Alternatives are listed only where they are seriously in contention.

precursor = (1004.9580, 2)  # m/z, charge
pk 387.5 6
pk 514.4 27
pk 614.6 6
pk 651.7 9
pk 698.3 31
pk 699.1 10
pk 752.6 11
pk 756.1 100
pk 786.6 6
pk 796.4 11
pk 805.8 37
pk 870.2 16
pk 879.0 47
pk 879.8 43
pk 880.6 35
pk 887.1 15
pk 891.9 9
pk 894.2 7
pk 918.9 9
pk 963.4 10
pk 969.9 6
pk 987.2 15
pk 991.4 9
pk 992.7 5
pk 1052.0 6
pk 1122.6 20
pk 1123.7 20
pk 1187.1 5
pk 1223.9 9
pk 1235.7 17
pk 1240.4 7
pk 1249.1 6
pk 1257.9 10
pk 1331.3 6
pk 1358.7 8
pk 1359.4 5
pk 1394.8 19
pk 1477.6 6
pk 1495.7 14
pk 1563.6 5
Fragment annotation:
y4 514.4
y5 651.7
y6 752.6
y9 1122.6
y10 1235.7
y11(2+) 698.3
y12(2+) 756.1
y13(2+) 805.8
y14(2+) 879.0
b11 1358.7
b12 1495.7
y8-NH3 992.7
y14-H2O(2+) 870.2
b12-H2O 1477.6
ID: TC[Trioxidation]FVDC[Carbamidomethyl]LIEQTHPEIR (prob. 0.90)
Precursor error: -0.8 ppm
Share of listed intensity explained: 54%
Bond coverage: 9 of 15
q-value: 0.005
Taxon: Homo sapiens
Observed mass: 2007.901 Da
Residues the ladder does not order: T1-C2, I8-Q10, P13-R16

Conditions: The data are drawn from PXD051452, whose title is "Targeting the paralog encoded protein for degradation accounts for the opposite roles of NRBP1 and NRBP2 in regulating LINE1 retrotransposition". Sample organism: Homo sapiens. The study asks how the paralogous pseudokinases NRBP1 and NRBP2 regulate LINE1 retrotransposition. Endogenous NRBP1/2 was immunoprecipitated from MCF-7 cells with an antibody recognising both proteins and compared with a normal rabbit IgG control, in three replicates, to define the interactome. CHAPS lysis, anti-NRBP1/2 or IgG immunoprecipitation on Protein G Dynabeads, 4–12% Bis-Tris gel, in-gel trypsin digestion; nanoLC C18 on LTQ Orbitrap XL (TOP5) or Orbitrap Elite (TOP25), data-dependent acquisition. Conditions of this sample: strain: MCF-7; material: cells; extract: immunoprecipitate, in-gel trypsin digest. Cleaved with trypsin. Fragment m/z values are accurate only to about 0.5.